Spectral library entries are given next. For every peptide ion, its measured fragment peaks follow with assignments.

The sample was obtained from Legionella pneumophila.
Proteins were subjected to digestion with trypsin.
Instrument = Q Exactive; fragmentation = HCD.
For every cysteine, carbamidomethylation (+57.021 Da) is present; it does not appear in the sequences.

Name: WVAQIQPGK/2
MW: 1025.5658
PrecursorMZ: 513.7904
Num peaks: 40
120.081 7
129.102 8 y1-H2O
130.065 17
132.081 14
136.076 8
147.113 9 y1
159.092 48 immonium W
170.060 28
182.081 7
186.128 16
187.086 11
200.103 25 int AQ
201.123 16
204.134 10 y2
213.138 16
213.621 10
229.118 18
241.133 49
242.150 8 int QI
258.160 100 a2
269.128 12
283.176 8 y3-H2O
286.155 23 b2
299.171 7 int VAQ
301.187 100 y3
312.170 8
313.187 12 int AQI
340.165 7
411.234 8 y4-H2O
412.219 15 y4-NH3
429.245 8 y4
441.246 7 int AQIQ
485.248 6 b4
542.329 11 y5
586.294 15
670.388 8 y6
685.363 17
741.425 83 y7
798.446 7
840.493 21 y8
P(correct): 0.99

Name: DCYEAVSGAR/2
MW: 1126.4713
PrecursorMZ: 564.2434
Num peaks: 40
101.071 9
110.072 10
129.102 7
133.061 77
136.076 52 immonium Y
147.113 4
156.077 8
159.076 11
175.119 16 y1
215.139 17
234.054 6
235.119 7
242.012 5
243.134 12
248.070 20 a2
253.129 20
259.038 16
276.065 76 b2
293.113 13 int YE
296.107 5
302.362 11
303.177 10 y3
348.119 24
364.150 8 int YEA
371.192 6
373.182 6 y4-NH3
390.209 40 y4
433.694 5
439.128 9 b3
489.278 35 y5
496.215 5
500.257 5
560.315 78 y6
568.170 4 b4
643.251 8
671.347 9 y7-H2O
689.358 79 y7
756.335 6
852.421 100 y8
867.364 5
P(correct): 0.99

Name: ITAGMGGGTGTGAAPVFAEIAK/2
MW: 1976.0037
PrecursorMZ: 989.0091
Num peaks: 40
120.081 25 immonium F
129.102 30 y1-H2O
136.076 20
147.113 18 y1
159.092 14
187.144 14 a2
197.128 24 b2-H2O
199.180 14
201.123 14 y2-NH3
205.097 18
212.837 21
215.139 20 b2
218.150 25 y2
228.134 20
229.154 15
230.113 17 int TAG
263.139 30
302.362 16
331.234 20 y3
341.218 16
343.197 26 b4
361.153 18 int TAGM
398.239 39
418.157 14
460.277 21 y4
475.258 15
531.314 26 y5
544.276 22 int PVFAE
678.382 37 y6
874.503 100 y8
925.516 14
945.541 43 y9
1016.577 19 y10
1073.599 60 y11
1174.646 24 y12
1231.668 53 y13
1332.716 19 y14
1389.736 16 y15
1446.685 28
1503.780 45 y17
P(correct): 0.99

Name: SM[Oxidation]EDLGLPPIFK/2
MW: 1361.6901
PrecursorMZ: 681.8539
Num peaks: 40
101.071 6
120.081 27 immonium F
129.102 7 y1-H2O
136.039 9
136.076 15
143.082 5
147.113 8 y1
154.050 27
159.092 4
166.086 17
171.076 8 b2-CH4SO
173.128 6
182.081 5
183.149 5 int LP-CO
200.038 10
201.123 10
211.144 5 int LP
218.048 6
235.075 26 b2
257.124 5
294.181 13 y2
298.139 7
302.357 5
302.368 8
308.197 12 int LPP
364.117 8 b3
385.171 13
455.265 7 int PPIF
473.275 7
479.144 13 b4
504.318 12 y4
583.360 6
601.371 100 y5
631.239 5 b6-H2O
762.334 4 b7
771.477 28 y7
884.561 12 y8
885.494 5
999.588 8 y9
1128.630 13 y10
P(correct): 0.99